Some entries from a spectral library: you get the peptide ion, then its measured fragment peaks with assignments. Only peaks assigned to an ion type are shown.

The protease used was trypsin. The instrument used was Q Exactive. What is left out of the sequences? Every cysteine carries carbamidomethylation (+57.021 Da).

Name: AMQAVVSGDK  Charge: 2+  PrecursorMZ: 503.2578
```text
[101.070, 608] "imm. Q"
[104.054, 311] "imm. M"
[129.103, 839] "y1-18"
[130.087, 329] "y1-17"
[147.113, 472] "y1"
[175.090, 804] "a2"
[203.085, 131] "b2"
[262.140, 238] "y2"
[299.173, 189] "int QAV"
[319.162, 438] "y3"
[331.144, 106] "b3"
[393.213, 114] "y8-18^2"
[406.195, 999] "y4"
[505.264, 679] "y5"
[604.331, 257] "y6"
[675.368, 474] "y7"
[786.398, 234] "y8-17"
[803.424, 108] "y8"
```
Chance of being right: 99%

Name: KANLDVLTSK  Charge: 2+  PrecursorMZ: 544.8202
```text
[101.108, 66] "a1"
[129.102, 999] "y1-18"
[130.086, 176] "y1-17"
[147.113, 201] "y1"
[183.113, 151] "b2-17"
[186.087, 46] "int AN"
[200.139, 70] "b2"
[216.135, 89] "y2-18"
[228.135, 136] "int NL"
[234.145, 322] "y2"
[297.157, 72] "b3-17"
[335.193, 285] "y3"
[343.161, 126] "int NLD"
[442.229, 92] "int NLDV"
[448.279, 89] "y4"
[525.267, 54] "b5-17"
[542.294, 39] "b5"
[547.345, 47] "y5"
[641.361, 153] "b6"
[662.370, 85] "y6"
[754.439, 48] "b7"
```
Chance of being right: 99%

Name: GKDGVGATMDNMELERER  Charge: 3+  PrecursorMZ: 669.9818
```text
[112.088, 35] "imm. R-17"
[129.103, 999] "int GV-28"
[157.098, 49] "int GV"
[169.098, 53] "b2-17"
[175.120, 153] "y1"
[186.124, 177] "b2"
[230.114, 62] "int GAT"
[272.124, 69] "int DGV"
[283.140, 65] "b3-18"
[301.151, 81] "b3"
[304.161, 39] "y2"
[329.147, 43] "int DGVG"
[358.175, 40] "b4"
[443.236, 33] "y3-17"
[572.285, 44] "y4-17"
[685.360, 62] "y5-17"
[814.410, 72] "y6-17"
[903.386, 52] "y16-17^2"
[1059.491, 126] "y8-17"
[1076.517, 674] "y8"
[1174.525, 67] "y9-17"
[1305.559, 42] "y10-17"
[1406.604, 42] "y11-17"
[1423.625, 112] "y11"
[1494.663, 90] "y12"
[1551.689, 728] "y13"
[1650.755, 45] "y14"
[1707.778, 537] "y15"
[1822.807, 396] "y16"
```
Chance of being right: 99%

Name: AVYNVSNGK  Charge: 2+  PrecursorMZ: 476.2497
```text
[129.103, 182] "y1-18"
[130.087, 44] "y1-17"
[136.076, 999] "imm. Y"
[143.118, 923] "a2"
[147.113, 109] "y1"
[171.113, 169] "b2"
[186.123, 95] "y2-18"
[202.082, 32] "int SN"
[204.134, 147] "y2"
[214.119, 45] "int NV"
[250.118, 33] "int YN-28"
[278.114, 294] "int YN"
[301.152, 85] "y3-17"
[318.177, 160] "y3"
[377.183, 31] "int VYN"
[388.183, 137] "y4-17"
[405.210, 439] "y4"
[504.278, 192] "y5"
[601.293, 137] "y6-17"
[618.319, 210] "y6"
[781.381, 158] "y7"
```
Chance of being right: 99%